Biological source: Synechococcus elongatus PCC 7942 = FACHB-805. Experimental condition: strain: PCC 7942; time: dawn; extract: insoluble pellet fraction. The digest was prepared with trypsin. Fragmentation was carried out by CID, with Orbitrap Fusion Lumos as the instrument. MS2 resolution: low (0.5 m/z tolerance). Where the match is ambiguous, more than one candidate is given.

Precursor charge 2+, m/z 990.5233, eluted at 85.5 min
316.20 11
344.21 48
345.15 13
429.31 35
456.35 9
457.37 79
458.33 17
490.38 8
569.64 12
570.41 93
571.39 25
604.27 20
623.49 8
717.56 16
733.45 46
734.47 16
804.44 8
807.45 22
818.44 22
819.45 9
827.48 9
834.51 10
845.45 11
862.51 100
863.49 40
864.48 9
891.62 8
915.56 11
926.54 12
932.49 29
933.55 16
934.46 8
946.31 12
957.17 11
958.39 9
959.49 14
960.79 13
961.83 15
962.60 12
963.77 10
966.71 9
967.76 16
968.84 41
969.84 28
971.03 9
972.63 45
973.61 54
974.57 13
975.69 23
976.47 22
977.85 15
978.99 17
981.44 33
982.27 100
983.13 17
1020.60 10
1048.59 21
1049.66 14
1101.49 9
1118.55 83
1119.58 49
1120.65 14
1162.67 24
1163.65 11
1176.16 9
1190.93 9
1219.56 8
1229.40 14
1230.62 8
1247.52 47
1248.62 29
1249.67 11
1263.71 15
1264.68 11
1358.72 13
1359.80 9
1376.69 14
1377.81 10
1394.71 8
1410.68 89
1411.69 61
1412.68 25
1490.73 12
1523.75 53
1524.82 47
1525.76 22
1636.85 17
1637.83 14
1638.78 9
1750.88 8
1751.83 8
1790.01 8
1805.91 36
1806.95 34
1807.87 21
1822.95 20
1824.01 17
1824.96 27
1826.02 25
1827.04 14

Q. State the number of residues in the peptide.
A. The peptide is 14 residues long.

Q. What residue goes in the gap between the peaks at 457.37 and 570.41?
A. Observed 113.04, residue mass 113.08, matched to leucine or isoleucine (L/I).

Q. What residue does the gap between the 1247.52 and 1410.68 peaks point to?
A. The observed gap, 163.16, agrees with the residue mass of tyrosine (Y), 163.06.

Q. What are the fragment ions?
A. y4 = 490.38, y5 = 604.27, y7 = 818.44, y8 = 932.49, y9 = 1118.55, y10 = 1247.52, y11 = 1410.68, y12 = 1523.75, y13 = 1636.85, b1 = 344.21, b2 = 457.37, b3 = 570.41, b4 = 733.45, b5 = 862.51, b6 = 1048.59, b7 = 1162.67, b8 = 1263.71, b9 = 1376.69, b10 = 1490.73, b13 = 1805.91, b5-NH3 = 845.45, b9-H2O = 1358.72, a1 = 316.20, a2 = 429.31, a5 = 834.51, a6 = 1020.60, prec-H2O++ = 981.44, b2 iso1 = 458.33, b3 iso1 = 571.39, b4 iso1 = 734.47, y7 iso1 = 819.45, b5 iso1 = 863.49, y8 iso1 = 933.55, b6 iso1 = 1049.66, y9 iso1 = 1119.58, b7 iso1 = 1163.65, y10 iso1 = 1248.62, b8 iso1 = 1264.68, b9-H2O iso1 = 1359.80, b9 iso1 = 1377.81, y11 iso1 = 1411.69, y12 iso1 = 1524.82, y13 iso1 = 1637.83, b13 iso1 = 1806.95

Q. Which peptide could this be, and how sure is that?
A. {"(+229.16)-NIIYEWNTINSIDR": "99%"}

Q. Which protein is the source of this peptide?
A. ANL58 (Synpcc7942_B2655, Q8KUT3), residues 27 to 40.

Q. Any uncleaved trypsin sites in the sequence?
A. No missed cleavages.

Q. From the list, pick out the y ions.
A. y4, y5, y7, y8, y9, y10, y11, y12 and y13.